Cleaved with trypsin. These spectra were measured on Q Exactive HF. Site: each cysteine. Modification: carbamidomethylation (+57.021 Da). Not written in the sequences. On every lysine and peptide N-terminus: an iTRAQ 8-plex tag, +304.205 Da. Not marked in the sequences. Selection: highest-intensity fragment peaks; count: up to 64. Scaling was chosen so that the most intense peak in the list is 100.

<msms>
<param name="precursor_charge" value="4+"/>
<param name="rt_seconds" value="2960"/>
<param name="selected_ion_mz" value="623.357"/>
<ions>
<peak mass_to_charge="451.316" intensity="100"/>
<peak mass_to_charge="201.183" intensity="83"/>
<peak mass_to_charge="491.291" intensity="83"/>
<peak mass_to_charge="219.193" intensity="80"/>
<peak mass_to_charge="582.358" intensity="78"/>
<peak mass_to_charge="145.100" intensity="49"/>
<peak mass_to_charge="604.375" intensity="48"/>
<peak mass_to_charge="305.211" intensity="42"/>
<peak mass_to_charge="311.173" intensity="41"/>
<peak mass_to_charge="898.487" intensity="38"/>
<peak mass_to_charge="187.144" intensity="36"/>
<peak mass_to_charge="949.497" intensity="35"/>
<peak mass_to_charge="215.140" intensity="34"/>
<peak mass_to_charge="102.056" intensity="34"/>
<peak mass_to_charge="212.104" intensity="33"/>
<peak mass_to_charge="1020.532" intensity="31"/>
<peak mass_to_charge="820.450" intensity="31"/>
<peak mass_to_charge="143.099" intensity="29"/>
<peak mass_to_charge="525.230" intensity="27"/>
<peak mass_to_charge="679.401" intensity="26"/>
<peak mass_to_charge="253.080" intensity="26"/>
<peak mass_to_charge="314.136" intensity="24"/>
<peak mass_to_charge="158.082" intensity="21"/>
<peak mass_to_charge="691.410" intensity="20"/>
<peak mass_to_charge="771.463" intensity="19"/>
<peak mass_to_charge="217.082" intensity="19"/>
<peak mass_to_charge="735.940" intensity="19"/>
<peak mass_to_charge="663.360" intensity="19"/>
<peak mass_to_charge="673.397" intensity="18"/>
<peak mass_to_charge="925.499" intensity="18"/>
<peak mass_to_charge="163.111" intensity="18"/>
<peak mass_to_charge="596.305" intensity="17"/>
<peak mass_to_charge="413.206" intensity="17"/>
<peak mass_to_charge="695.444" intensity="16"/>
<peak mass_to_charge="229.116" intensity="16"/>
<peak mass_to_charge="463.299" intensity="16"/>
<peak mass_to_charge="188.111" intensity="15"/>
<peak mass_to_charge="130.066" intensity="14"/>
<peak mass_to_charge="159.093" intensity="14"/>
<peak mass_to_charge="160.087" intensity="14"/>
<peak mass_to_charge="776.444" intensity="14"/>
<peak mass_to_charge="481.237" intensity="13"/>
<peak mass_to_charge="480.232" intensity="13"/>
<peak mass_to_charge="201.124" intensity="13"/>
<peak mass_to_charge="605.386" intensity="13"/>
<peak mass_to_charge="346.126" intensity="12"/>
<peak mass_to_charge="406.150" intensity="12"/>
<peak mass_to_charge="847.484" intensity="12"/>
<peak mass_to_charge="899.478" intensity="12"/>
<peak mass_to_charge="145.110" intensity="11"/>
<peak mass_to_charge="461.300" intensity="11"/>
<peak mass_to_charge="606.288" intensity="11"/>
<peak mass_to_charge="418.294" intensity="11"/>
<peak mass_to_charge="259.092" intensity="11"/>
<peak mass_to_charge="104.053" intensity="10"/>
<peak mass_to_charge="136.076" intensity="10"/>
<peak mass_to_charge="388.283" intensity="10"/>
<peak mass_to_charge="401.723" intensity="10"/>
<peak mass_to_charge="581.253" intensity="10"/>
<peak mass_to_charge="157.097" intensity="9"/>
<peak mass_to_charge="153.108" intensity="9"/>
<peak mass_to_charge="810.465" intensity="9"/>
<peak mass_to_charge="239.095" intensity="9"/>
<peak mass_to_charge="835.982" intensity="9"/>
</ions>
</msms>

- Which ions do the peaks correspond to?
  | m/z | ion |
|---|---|
| 451.316 | y1 +K |
| 582.358 | y2 +M |
| 695.444 | y3 +I |
| 810.465 | y4 +D |
| 925.499 | y5 +D |
| 679.401 | y6++ +K |
| 735.940 | y7++ +L |
| 771.463 | y8++ +A |
| 835.982 | y9++ +E |
| 491.291 | b1 +W |
| 604.375 | b2 +L |
| 691.410 | b3 +S |
| 820.450 | b4 +E |
| 949.497 | b5 +E |
| 1020.532 | b6 +A |
| 898.487 | b10++ |
| 673.397 | b3-H2O |
| 463.299 | a1 |
| 201.124 | int. LS |
| 217.082 | int. SE |
| 229.116 | int. DI |
| 259.092 | int. EE |
| 346.126 | int. SEE |
| 663.360 | int. KDD |
| 776.444 | int. LKDD |
| 102.056 | imm E |
| 104.053 | imm M |
| 159.093 | imm W |
| 305.211 | cleaved tag |

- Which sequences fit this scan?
  1. WLSEEALKDDIMK, probability 99%

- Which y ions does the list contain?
  y1, y2, y3, y4, y5, y6, y7, y8 and y9.

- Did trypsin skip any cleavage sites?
  The enzyme failed to cut after K8, giving a count of 1.

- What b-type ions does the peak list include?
  b1, b2, b3, b4, b5, b6 and b10.